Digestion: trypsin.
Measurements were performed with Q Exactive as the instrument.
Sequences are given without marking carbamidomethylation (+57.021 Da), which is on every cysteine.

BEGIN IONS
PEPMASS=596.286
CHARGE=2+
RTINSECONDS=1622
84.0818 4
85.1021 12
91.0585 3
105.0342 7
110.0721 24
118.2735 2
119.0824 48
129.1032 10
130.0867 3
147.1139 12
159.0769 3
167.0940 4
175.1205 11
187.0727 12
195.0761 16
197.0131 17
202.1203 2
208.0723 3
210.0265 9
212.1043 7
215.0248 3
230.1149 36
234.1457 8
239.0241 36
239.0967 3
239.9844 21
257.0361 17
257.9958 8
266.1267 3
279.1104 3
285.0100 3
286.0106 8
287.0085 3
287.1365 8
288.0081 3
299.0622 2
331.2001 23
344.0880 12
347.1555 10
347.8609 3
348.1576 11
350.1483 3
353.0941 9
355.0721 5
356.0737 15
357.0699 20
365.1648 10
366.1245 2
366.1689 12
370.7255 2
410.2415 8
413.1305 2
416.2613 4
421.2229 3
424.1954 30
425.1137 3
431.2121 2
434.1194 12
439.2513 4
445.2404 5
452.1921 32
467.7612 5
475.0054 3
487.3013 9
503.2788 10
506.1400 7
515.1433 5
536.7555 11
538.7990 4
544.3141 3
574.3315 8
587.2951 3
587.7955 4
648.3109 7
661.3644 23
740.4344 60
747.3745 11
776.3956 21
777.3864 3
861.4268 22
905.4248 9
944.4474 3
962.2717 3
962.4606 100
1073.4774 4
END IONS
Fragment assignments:
175.1205	y1
416.2613	y3
487.3013	y4
574.3315	y5
661.3644	y6
776.3956	y7
905.4248	y8
962.4606	y9
230.1149	b2
287.1365	b3
944.4474	y9-H2O
1073.4774	y10-NH3
536.7555	y10-H2O^2
212.1043	b2-H2O
202.1203	a2
Candidate: TQGEDSSAQLR (0.99)
Mods: none; Elemental formula: C46H78N16O21; Bonds covered: 8 of 10; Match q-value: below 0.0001; Neutral mass: 1190.557 Da
Likely co-fragmented peptide: DAAGHPVVNPSK/2 at m/z 596.31, with y1 147.1139, b2 187.0727, y2 234.1457, y3 331.2001, y4 445.2404, b5 452.1921, y5 544.3141, b7 648.3109, y7 740.4344, b9 861.4268